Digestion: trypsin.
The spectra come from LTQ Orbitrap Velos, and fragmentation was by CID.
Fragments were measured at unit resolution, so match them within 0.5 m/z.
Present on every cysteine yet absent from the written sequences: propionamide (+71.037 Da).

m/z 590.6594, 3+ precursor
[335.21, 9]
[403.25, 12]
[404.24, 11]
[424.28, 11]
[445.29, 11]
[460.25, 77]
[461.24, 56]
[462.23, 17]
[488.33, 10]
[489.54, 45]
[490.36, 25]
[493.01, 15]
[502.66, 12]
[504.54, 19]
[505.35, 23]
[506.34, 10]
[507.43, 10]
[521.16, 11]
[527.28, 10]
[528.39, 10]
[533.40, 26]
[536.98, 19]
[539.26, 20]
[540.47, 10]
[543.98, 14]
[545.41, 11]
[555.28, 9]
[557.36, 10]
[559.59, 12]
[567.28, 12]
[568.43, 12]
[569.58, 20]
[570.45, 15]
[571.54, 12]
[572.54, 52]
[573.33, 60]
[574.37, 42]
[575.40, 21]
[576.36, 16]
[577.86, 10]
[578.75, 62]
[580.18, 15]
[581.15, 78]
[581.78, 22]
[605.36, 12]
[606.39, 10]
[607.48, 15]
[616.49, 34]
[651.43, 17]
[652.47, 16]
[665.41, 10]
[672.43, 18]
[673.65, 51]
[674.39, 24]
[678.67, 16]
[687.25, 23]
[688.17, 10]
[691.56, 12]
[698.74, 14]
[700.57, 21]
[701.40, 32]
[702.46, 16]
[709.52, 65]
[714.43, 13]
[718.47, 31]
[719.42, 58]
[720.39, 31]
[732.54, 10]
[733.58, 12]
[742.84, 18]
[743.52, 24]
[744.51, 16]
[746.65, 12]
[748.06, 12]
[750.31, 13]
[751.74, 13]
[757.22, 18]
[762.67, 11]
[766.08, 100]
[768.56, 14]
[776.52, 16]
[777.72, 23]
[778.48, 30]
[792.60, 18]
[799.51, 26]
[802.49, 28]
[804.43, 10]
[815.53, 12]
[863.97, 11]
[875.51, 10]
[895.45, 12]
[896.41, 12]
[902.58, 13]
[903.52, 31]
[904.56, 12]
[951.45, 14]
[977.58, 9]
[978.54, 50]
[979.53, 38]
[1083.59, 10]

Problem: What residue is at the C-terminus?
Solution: Residue: lysine (K).

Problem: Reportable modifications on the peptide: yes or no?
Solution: Yes, report cyclisation to pyroglutamate on the N-terminus.

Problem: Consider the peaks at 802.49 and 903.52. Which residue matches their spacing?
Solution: Here the gap is 101.03, a match for threonine (T) with its residue mass of 101.05.

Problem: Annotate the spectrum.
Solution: 766.08 [y14 2+]; 709.52 [y13 2+]; 673.65 [y12 2+]; 616.49 [y11 2+]; 903.52 [y8]; 802.49 [y7]; 539.26 [b5]; 904.56 [y8 iso1]; 424.28 [b4]; 445.29 [y4]; 1083.59 [b10]

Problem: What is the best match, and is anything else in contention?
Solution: [Gln->pyro-Glu]-QKLADLNTTDLEVAKK, 0.99